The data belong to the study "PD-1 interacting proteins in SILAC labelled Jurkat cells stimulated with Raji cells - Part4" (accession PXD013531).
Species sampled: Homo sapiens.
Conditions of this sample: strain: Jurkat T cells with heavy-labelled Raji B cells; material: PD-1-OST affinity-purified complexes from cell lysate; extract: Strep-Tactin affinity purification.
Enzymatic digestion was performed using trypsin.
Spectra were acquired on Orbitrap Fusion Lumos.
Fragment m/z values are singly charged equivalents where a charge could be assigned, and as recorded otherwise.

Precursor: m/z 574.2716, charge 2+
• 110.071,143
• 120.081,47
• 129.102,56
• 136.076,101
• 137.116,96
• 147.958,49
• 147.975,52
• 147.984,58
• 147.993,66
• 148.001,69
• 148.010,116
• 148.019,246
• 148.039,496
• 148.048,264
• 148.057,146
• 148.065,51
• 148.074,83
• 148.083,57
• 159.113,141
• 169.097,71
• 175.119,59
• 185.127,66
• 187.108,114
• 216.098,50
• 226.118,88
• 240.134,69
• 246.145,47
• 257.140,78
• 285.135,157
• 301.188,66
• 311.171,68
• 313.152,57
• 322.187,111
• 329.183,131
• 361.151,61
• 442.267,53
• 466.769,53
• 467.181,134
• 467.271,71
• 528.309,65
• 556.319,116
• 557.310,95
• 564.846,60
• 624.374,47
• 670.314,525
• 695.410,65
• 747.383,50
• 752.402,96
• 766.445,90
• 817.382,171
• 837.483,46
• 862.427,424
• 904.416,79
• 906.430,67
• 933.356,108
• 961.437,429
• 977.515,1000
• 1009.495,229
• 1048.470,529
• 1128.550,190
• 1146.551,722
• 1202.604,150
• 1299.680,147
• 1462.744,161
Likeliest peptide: VSGSFPEDSSK(+8.01) - 99%
Share of listed intensity explained: 24% | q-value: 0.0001 | Protein match: Syntaxin-7 (STX7, O15400) | Location: 128-138 | Protein's organism: Homo sapiens | Observed mass: 1146.529 Da | Order taken from the database: P6-K11
Fragment ions:
F immonium 120.081
y1-H2O 137.116
a2 159.113
b2-H2O 169.097
b2 187.108
b3-H2O 226.118
b4-H2O 313.152
y6 670.314
y7 817.382
y8 904.416
y9 961.437
y10 1048.470